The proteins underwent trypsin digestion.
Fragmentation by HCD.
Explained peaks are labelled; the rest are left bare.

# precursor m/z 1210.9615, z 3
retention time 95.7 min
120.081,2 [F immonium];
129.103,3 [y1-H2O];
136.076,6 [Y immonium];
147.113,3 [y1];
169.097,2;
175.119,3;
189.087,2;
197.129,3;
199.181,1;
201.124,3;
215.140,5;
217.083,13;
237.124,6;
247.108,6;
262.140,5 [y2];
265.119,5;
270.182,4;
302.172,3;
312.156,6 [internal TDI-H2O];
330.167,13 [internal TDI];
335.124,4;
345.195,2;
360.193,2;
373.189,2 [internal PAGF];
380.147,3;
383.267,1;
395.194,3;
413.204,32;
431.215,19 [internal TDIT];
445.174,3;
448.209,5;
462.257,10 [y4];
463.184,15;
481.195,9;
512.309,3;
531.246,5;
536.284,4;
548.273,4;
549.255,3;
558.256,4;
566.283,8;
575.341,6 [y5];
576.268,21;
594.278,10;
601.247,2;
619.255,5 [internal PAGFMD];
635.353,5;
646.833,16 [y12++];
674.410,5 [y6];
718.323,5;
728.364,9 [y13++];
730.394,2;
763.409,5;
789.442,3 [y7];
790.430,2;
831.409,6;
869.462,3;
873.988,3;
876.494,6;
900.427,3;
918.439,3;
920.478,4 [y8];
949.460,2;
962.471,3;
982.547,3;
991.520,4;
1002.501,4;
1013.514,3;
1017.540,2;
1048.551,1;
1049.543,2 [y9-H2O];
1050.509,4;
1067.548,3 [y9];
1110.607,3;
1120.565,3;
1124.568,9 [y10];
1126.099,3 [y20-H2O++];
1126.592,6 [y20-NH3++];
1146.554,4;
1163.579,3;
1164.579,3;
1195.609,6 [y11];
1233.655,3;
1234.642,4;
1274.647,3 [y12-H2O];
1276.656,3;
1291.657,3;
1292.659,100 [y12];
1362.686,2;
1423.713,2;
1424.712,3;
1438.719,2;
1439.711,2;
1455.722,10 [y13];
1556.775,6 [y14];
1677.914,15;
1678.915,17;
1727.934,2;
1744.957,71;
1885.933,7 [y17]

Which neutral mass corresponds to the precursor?
Neutral mass = 3 × (m/z − 1.00728) = 3629.863 Da.

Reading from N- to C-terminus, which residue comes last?
Lysine, i.e. K.

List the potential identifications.
IC[+57.0215]MQRFIKIDGKVRTDITYPAGFMDVISIDK - very high, 99%